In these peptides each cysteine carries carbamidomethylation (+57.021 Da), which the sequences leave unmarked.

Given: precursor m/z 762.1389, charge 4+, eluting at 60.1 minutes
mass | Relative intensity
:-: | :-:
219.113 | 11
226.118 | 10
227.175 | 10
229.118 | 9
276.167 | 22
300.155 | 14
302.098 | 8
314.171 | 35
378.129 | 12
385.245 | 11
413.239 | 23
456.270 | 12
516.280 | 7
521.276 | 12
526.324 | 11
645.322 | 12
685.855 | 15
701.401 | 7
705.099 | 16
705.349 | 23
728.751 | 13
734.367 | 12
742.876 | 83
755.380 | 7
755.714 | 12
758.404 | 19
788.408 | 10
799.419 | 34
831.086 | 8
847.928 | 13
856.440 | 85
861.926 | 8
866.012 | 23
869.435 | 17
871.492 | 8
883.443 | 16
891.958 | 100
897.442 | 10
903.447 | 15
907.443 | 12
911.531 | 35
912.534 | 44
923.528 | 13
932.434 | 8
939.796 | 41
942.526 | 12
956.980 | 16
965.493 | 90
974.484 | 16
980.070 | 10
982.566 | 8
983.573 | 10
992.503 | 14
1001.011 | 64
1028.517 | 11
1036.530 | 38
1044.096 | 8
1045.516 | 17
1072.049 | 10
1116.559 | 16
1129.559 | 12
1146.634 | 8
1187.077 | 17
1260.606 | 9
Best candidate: LAEVLFDDAAAFANINTLDELRTHETR (firm)
Mods: none | Molecular formula: C133H209N37O45 | Precursor error: +2.0 ppm | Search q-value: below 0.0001 | Protein: Molybdenum cofactor guanylyltransferase (mobA, Q0K8K6) | Protein positions: 173-199 | Taxon: Cupriavidus necator | Residues the ladder does not order: L1-E3, N14-I15, T17-D19, E20-L21, R22-E25, T26-R27
Ions assigned:
int AF: 219.113
int EV: 229.118
y2: 276.167
int AEV: 300.155
int DDA: 302.098
b3: 314.171
int FDD: 378.129
a4: 385.245
b4: 413.239
y8^2: 521.276
b5: 526.324
y11^2: 685.855
y12-NH3^2: 734.367
y12^2: 742.876
y6: 799.419
y14-NH3^2: 847.928
y14^2: 856.440
y15-NH3^2: 883.443
y15^2: 891.958
b8: 903.447
y16-NH3^2: 956.980
y16^2: 965.493
b9: 974.484
y17-NH3^2: 992.503
y17^2: 1001.011
y18^2: 1036.530
b10: 1045.516
y19^2: 1072.049
b11: 1116.559
y20^2: 1129.559
y21^2: 1187.077
y22^2: 1260.606

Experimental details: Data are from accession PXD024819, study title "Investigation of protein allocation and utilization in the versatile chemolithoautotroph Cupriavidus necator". The sample material stems from Cupriavidus necator H16. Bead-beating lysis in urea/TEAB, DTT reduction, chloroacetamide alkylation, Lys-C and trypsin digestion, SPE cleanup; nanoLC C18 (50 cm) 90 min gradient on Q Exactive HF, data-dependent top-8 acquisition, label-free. Sample details: strain: H16 (DSM 428); genome: GCA_000009285.2; material: whole cells; setting: chemostat steady state; medium: minimal medium, ammonium limitation (fructose carbon source); dilution rate: 0.25 per hour. Digestion was done with trypsin. Data were collected with HCD fragmentation on Q Exactive HF.